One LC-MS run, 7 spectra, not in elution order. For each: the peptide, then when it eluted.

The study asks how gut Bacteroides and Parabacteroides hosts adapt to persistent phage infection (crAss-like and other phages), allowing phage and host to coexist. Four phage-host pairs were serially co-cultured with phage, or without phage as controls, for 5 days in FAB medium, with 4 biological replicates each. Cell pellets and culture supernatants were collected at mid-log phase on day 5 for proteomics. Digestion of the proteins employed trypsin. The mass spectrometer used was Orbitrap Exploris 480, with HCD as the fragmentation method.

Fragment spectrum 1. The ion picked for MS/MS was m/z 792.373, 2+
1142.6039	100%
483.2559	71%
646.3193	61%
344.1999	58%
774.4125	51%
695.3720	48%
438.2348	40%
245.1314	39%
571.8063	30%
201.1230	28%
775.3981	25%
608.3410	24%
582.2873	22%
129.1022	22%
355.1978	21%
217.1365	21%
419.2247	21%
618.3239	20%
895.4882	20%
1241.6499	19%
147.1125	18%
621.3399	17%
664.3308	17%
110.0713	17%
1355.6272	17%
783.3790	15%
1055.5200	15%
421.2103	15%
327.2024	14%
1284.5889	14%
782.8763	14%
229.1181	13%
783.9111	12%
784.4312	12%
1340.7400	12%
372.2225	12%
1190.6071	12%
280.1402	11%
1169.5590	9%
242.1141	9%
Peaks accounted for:
mz,ion
129.1022,y1-H2O+
147.1125,y1+
201.1230,a2+
229.1181,b2+
419.2247,y5+
582.2873,y6+
695.3720,y7+
895.4882,y9+
1055.5200,y10+
1169.5590,y11+
1284.5889,y12+
1355.6272,y13+
Suggested sequence: EVADNC[Carbamidomethyl]SILYGGSAK (secure, 99%)
tR = 58.2 min

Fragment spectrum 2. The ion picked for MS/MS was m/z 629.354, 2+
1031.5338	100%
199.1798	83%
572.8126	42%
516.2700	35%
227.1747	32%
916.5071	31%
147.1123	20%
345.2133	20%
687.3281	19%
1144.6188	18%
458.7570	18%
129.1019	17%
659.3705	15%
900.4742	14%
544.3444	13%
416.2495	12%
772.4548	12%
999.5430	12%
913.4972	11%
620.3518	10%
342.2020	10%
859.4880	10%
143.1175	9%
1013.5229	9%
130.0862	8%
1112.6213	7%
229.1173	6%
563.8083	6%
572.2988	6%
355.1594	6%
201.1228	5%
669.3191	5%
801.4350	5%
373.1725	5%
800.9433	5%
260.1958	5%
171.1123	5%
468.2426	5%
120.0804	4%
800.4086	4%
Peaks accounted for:
mz,ion
129.1019,y1-H2O+
130.0862,y1-NH3+
147.1123,y1+
199.1798,a2+
201.1228,SI internal
227.1747,b2+
229.1173,LD internal
342.2020,b3+
345.2133,y3+
373.1725,LDGS internal
416.2495,y4+
458.7570,y9++
468.2426,b5-H2O+
516.2700,y10++
544.3444,y5+
563.8083,y11-H2O++
572.8126,y11++
620.3518,prec-H2O++
659.3705,y6+
772.4548,y7+
859.4880,y8+
913.4972,b9+
916.5071,y9+
1013.5229,y10-H2O+
1031.5338,y10+
1144.6188,y11+
Suggested sequence: ILDGSIDKAPTK (secure, 99%)
tR = 97.1 min

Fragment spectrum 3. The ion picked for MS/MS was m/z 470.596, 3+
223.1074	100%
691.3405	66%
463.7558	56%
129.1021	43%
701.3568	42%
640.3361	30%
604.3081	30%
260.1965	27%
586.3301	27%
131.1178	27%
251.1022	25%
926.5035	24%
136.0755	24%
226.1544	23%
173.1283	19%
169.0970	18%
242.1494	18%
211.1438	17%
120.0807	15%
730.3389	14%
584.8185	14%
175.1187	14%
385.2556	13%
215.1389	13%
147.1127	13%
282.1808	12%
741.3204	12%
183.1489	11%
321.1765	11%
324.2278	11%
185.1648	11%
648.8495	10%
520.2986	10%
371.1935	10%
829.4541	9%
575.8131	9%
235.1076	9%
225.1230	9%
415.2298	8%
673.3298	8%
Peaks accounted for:
mz,ion
175.1187,y1+
225.1230,b2-NH3+
242.1494,b2+
371.1935,b3+
385.2556,y3+
415.2298,y7++
463.7558,y8++
520.2986,y9++
575.8131,y10-H2O++
584.8185,y10++
586.3301,y5+
640.3361,y11-NH3++
648.8495,y11++
701.3568,y6+
829.4541,y7+
926.5035,y8+
Suggested sequence: LQELPKN[Deamidated]SNPIR (secure, 98%)
tR = 47.2 min

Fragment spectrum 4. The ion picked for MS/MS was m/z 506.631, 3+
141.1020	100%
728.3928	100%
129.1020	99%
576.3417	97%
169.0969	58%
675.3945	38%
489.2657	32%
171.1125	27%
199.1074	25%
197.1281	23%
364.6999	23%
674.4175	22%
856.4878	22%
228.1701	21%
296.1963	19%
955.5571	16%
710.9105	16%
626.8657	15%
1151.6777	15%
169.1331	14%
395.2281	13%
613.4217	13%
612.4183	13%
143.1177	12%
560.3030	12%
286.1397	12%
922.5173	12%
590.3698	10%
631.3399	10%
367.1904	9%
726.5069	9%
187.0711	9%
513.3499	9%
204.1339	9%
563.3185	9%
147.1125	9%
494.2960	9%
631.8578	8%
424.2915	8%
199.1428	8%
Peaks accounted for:
mz,ion
129.1020,y1-H2O+
141.1020,a2+
147.1125,y1+
169.0969,b2+
169.1331,PV-CO internal
171.1125,PT-CO internal
197.1281,PV internal
199.1074,PT internal
199.1428,VV internal
204.1339,y2+
228.1701,VK internal
286.1397,PST internal
296.1963,PVV internal
364.6999,y8++
395.2281,PTPV internal
424.2915,PVVK internal
489.2657,y5+
494.2960,PTPVV internal
560.3030,y6+
563.3185,b6+
576.3417,y12++
626.8657,y13++
631.3399,y7+
675.3945,y14++
710.9105,y15++
728.3928,y8+
856.4878,y9+
955.5571,y10+
1151.6777,y12+
Suggested sequence: PAPTPVVKPAAPSTGK (secure, 99%)
tR = 51.5 min

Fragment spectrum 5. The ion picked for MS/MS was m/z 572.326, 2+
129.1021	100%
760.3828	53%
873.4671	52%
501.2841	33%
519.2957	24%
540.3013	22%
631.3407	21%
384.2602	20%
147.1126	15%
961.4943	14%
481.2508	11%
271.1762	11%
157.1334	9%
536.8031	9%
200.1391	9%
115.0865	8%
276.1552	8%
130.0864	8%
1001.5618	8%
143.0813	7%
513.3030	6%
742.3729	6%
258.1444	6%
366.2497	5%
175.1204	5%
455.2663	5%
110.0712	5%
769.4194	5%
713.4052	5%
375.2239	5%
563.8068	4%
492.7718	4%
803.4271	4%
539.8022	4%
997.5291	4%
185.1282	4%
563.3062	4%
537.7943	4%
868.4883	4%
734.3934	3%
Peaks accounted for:
mz,ion
115.0865,a2+
129.1021,y1-H2O+
130.0864,y1-NH3+
143.0813,b2+
147.1126,y1+
200.1391,AK internal
258.1444,y2-H2O+
271.1762,b3+
276.1552,y2+
366.2497,b4-H2O+
375.2239,y3+
384.2602,b4+
492.7718,y9-NH3++
501.2841,y9++
513.3030,b5+
536.8031,y10++
563.8068,prec-NH3++
631.3407,y6+
742.3729,y7-H2O+
760.3828,y7+
769.4194,b8+
868.4883,b9+
873.4671,y8+
997.5291,b10+
1001.5618,y9+
Suggested sequence: AAKIEGAQVEK (secure, 99%)
tR = 37.5 min

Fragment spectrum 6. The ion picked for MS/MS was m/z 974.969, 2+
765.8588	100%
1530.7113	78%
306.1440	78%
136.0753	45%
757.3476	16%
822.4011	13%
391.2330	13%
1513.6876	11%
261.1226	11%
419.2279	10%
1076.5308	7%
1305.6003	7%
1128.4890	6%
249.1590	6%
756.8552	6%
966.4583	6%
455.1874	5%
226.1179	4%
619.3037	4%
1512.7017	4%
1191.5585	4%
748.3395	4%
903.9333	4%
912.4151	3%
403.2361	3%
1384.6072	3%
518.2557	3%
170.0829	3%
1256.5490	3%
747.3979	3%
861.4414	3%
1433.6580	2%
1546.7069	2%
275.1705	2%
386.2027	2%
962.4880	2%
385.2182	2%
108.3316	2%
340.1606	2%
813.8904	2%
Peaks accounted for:
mz,ion
136.0753,imm. Y
226.1179,PQ internal
275.1705,y2+
306.1440,b3+
340.1606,PQN internal
385.2182,y3-H2O+
386.2027,y3-NH3+
391.2330,a4+
419.2279,b4+
455.1874,PQND internal
518.2557,y4+
619.3037,y5+
747.3979,y6+
756.8552,y13-H2O++
757.3476,y13-NH3++
765.8588,y13++
813.8904,y14-NH3++
822.4011,y14++
861.4414,y7+
903.9333,y15++
962.4880,y8+
966.4583,prec-NH3++
1076.5308,y9+
1191.5585,y10+
1305.6003,y11+
1433.6580,y12+
1512.7017,y13-H2O+
1513.6876,y13-NH3+
1530.7113,y13+
1546.7069,b14+
Suggested sequence: AAYIPQNDNTNKTDQQK (secure, 99%)
tR = 43.1 min

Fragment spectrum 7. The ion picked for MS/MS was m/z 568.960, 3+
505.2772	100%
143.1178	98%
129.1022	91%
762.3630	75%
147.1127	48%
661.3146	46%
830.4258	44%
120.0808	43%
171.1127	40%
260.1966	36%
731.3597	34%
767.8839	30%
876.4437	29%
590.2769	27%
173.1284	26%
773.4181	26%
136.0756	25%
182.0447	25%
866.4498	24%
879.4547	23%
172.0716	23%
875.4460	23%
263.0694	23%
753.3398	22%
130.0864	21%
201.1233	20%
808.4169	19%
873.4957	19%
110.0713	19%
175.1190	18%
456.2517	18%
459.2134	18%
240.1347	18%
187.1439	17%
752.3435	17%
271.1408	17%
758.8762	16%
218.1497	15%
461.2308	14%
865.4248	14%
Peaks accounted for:
mz,ion
129.1022,y1-H2O+
130.0864,y1-NH3+
143.1178,a2+
147.1127,y1+
171.1127,b2+
201.1233,y2-NH3+
218.1497,y2+
240.1347,b3-H2O+
461.2308,y4+
590.2769,y5+
661.3146,y6+
731.3597,b7+
758.8762,y14-H2O++
762.3630,y7+
767.8839,y14++
830.4258,b8+
875.4460,y8+
Suggested sequence: GLSTDKEVLTAENEAK (secure, 99%)
tR = 47.6 min